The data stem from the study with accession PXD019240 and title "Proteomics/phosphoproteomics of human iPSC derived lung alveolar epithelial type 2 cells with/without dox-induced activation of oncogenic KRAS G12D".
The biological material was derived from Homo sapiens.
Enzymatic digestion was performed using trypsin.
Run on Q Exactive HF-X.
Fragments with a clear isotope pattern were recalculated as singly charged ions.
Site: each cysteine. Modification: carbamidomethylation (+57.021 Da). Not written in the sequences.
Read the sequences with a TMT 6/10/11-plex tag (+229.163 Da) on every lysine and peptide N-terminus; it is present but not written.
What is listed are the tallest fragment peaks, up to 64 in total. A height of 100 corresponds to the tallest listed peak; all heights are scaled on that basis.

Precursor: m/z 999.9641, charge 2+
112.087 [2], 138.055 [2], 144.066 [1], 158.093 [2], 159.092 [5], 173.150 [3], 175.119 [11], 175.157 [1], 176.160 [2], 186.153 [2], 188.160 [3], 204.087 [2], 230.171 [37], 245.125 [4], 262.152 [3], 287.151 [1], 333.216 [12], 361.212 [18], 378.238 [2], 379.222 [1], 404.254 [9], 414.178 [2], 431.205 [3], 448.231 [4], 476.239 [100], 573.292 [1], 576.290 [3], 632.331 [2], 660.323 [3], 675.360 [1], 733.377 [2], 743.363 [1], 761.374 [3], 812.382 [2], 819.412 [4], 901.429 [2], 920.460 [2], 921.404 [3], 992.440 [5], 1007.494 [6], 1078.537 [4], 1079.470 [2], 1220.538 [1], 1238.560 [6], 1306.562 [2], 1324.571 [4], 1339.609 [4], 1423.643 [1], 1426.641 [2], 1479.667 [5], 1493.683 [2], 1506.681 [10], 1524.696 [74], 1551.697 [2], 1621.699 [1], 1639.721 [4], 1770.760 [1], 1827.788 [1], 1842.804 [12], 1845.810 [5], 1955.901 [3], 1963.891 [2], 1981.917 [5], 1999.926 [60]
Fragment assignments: 175.119 is y1 +R, 262.152 is y2 +S, 448.231 is y3 +W, 576.290 is y4 +Q, 675.360 is y5 +V, 819.412 is y7 +GS, 920.460 is y8 +T, 1007.494 is y9 +S, 1078.537 is y10 +A, 1238.560 is y11 +C, 1339.609 is y12 +T, 1426.641 is y13 +S, 361.212 is b1 +M, 476.239 is b2 +D, 573.292 is b3 +P, 660.323 is b4 +S, 761.374 is b5 +T, 921.404 is b6 +C, 992.440 is b7 +A, 1079.470 is b8 +S, 1324.571 is b11 +TGS, 1423.643 is b12 +V, 1551.697 is b13 +Q, 158.093 is y1-17, 245.125 is y2-17, 431.205 is y3-17, 1621.699 is y15-17, 743.363 is b5-18, 1306.562 is b11-18, 333.216 is a1, 632.331 is a4, 733.377 is a5, 112.087 is R-17 immonium, 159.092 is W immonium, 230.171 is whole tag
Possible identities:
1. MDPSTCASTGSVQWSR (confidence 99%)
Calculated mass: 1997.9138 Da; Error: -0.1 ppm; Matched intensity: 55%; Backbone bonds with an ion: 14 of 15; Species: Homo sapiens; Order not fixed by the main ion series: G10-S11